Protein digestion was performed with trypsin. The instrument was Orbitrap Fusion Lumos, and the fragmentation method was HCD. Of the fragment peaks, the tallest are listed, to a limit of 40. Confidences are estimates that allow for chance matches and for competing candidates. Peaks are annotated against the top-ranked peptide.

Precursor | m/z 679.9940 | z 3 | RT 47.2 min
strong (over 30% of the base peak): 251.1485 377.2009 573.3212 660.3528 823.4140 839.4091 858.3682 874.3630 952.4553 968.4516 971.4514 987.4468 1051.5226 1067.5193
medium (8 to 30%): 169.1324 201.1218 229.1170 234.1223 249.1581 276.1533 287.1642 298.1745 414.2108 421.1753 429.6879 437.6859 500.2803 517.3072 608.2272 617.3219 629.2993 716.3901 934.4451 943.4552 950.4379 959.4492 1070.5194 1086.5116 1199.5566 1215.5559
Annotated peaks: -
Shortlist: none found